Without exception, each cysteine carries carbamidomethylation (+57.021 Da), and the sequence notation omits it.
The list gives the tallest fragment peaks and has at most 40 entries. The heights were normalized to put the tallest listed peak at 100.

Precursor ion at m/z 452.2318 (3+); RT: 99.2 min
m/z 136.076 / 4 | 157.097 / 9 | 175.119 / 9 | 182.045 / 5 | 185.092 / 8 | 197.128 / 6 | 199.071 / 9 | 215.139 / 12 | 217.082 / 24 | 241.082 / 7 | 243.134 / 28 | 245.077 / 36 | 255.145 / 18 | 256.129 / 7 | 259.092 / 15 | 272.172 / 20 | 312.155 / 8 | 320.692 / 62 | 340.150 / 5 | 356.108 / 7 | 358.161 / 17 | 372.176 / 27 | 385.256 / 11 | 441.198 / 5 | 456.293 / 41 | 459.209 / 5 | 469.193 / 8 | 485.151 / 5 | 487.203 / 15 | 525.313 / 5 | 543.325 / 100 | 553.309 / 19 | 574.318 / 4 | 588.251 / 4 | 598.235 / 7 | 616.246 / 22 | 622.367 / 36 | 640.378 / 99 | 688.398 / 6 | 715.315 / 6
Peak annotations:
  175.119 y(1)
  272.172 y(2)
  385.256 y(3)
  456.293 y(4)
  543.325 y(5)
  640.378 y(6)
  320.692 y(6)++
  245.077 b(2)
  358.161 b(3)
  487.203 b(4)
  616.246 b(5)
  715.315 b(6)
  255.145 y(2)-NH3
  525.313 y(5)-H2O
  622.367 y(6)-H2O
  340.150 b(3)-H2O
  469.193 b(4)-H2O
  598.235 b(5)-H2O
  217.082 a(2)
  459.209 a(4)
  588.251 a(5)
  157.097 internal PS-CO
  185.092 internal PS
  197.128 internal VP
  215.139 internal Q(deam)L-CO
  241.082 internal EE-H2O
  243.134 internal Q(deam)L
  256.129 internal PSA
  259.092 internal EE
  372.176 internal Q(deam)LE
Proposed peptide: N(deam)Q(deam)LEEVPSALPR - near certain, 99%
Mods: deamidation on N1 and deamidation on Q2 | Formula: C58H95N15O22 | Calculated monoisotopic mass: 1353.6776 Da | Error: -3.0 ppm | Share of listed intensity explained: 90% | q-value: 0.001 | From protein: Prolargin (PRELP, P51888) | Taxon: Homo sapiens | Stretches of unproven order: N1-Q2

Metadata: Source organism: Homo sapiens. Spatial proteomics of human lumbar intervertebral discs from a young and an aged cadaver, sampling 11 locations (outer and inner annulus fibrosus, nucleus pulposus and transition zone) across three disc levels to build a reference proteome and describe age-related changes. Protease: trypsin. Acquisition details: instrument Orbitrap Fusion Lumos, fragmentation HCD.